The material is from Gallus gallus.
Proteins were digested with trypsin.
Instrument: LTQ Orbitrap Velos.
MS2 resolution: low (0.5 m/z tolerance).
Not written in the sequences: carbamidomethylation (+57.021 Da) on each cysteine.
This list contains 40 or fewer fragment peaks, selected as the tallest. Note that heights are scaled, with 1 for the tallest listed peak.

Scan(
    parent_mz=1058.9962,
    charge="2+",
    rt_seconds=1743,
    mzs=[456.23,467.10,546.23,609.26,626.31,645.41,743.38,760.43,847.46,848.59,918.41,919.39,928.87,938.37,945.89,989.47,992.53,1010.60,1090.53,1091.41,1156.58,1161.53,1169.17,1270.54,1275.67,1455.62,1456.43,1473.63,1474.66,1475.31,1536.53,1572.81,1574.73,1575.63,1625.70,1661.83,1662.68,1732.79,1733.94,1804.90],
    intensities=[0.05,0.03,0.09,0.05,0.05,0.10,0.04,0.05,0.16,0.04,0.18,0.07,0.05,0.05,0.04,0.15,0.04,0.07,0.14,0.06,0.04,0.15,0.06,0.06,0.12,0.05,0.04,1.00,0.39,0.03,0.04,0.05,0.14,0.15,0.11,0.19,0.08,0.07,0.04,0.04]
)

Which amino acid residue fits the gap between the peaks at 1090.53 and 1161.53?
gap=71.00; residue=alanine (A); residue mass=71.04

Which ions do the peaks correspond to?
[(546.23, "y5"), (645.41, "y6"), (760.43, "y7"), (847.46, "y8"), (918.41, "y9"), (989.47, "y10"), (1090.53, "y11"), (1161.53, "y12"), (1275.67, "y13"), (1473.63, "y15"), (1574.73, "y16"), (1661.83, "y17"), (1732.79, "y18"), (456.23, "b5"), (1270.54, "b14"), (743.38, "y7-NH3"), (626.31, "b7-H2O"), (938.37, "b10-H2O"), (1010.60, "b11-NH3"), (848.59, "y8 M+1"), (919.39, "y9 M+1"), (1091.41, "y11 M+1"), (1474.66, "y15 M+1"), (1575.63, "y16 M+1"), (1662.68, "y17 M+1"), (1733.94, "y18 M+1")]

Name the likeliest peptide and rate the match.
NQAAASTPTNATAASDVNAGER, near certain, 99%

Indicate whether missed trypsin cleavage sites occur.
None.

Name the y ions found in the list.
y5, y6, y7, y8, y9, y10, y11, y12, y13, y15, y16, y17 and y18.

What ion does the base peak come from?
Assignment for m/z 1473.63: y15, i.e. the last 15 residues (PTNATAASDVNAGER), charge 1+.

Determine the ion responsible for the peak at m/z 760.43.
The ion observed at m/z 760.43 is y7. It represents the last 7 residues (DVNAGER), charge 1+.